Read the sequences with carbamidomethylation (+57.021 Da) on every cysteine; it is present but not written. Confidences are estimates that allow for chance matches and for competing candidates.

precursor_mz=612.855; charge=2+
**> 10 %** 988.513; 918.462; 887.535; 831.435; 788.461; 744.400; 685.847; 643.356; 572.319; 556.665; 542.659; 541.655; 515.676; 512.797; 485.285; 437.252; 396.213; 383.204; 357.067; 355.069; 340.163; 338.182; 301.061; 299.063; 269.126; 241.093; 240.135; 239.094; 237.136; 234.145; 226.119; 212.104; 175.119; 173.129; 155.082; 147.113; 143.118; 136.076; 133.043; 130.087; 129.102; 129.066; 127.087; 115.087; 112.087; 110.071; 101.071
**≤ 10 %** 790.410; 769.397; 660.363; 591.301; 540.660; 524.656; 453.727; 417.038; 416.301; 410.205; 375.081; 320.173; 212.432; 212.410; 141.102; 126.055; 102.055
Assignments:
y1 175.119
y3 416.301
y5 660.363
y6 788.461
y7 887.535
y8^2 512.797
b3 338.182
b4 437.252
b3-H2O 320.173
b7-H2O^2 396.213
a2 173.129
E immonium 102.055
H immonium 110.071
R-NH3 immonium 112.087
Likeliest peptide: SIHVKEDKIR
ID confidence: very strong
Alternative assignments: none
PTMs: none
Calculated monoisotopic mass: 1223.6986 Da
Explained intensity: 30%
Organism: Mus musculus
Measured neutral mass: 1223.695 Da
Stretches of unproven order: S1-I2, E6-D7, K8-I9

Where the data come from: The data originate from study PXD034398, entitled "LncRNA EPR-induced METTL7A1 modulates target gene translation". Source species: Mus musculus. Digestion was done with trypsin. For these measurements the instrument was Q Exactive.